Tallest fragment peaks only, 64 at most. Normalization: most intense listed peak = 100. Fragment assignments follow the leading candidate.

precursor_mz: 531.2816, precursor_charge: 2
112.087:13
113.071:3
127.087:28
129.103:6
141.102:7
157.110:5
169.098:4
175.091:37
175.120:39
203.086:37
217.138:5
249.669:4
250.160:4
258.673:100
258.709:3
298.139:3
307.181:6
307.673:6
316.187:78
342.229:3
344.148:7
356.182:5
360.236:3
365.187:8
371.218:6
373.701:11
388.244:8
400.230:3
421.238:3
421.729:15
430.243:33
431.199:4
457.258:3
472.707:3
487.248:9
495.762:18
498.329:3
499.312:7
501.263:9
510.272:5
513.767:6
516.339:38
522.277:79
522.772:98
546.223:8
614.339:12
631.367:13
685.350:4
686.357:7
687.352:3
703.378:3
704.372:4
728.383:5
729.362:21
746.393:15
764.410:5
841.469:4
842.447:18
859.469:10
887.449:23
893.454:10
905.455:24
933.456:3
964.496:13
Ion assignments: y1 +R (175.120), y3 +GR (388.244), y4 +K (516.339), y4(2+) (258.673), y5 +D (631.367), y5(2+) (316.187), y6 +D (746.393), y6(2+) (373.701), y7(2+) +I (430.243), y8(2+) +M (495.762), b2 +AM (203.086), b4 +ID (431.199), b5 +D (546.223), b8 +KGR (887.449), y1-H2O (157.110), y3-NH3 (371.218), y4-H2O (498.329), y4-NH3 (499.312), y4-NH3(2+) (250.160), y5-NH3 (614.339), y5-H2O(2+) (307.181), y5-NH3(2+) (307.673), y6-H2O (728.383), y6-NH3 (729.362), y6-NH3(2+) (365.187), y7-H2O (841.469), y7-NH3 (842.447), y7-H2O(2+) (421.238), y7-NH3(2+) (421.729), y8-NH3(2+) (487.248), a2 (175.091), precursor-H2O(2+) (522.277), precursor-NH3(2+) (522.772), KGR internal (342.229), IDD internal (344.148), DKGR internal (457.258), R-NH3 immonium (112.087)
Assignment: AMIDDKGRR
Match confidence: 0.99
Next best: none
Mods: none
Chemical formula: C42H76N16O14S
Theoretical neutral mass: 1060.5448 Da
Mass error: +3.7 ppm
Intensity explained: 81%
Bond coverage: 7 of 8
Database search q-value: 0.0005
Neutral mass: 1060.549 Da

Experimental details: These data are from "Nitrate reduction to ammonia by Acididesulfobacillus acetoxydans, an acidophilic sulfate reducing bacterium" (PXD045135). The sample analysed here came from Acididesulfobacillus acetoxydans. Sample details: strain: DSM 29876; material: cells; medium: anoxic basal medium with glycerol and yeast extract; time: mid-exponential phase; treatment: sulfate as electron acceptor (20 mM sulfate). Peptides were produced with trypsin as the protease. The measurements used Orbitrap Exploris 480 as the mass spectrometer and HCD for fragmentation.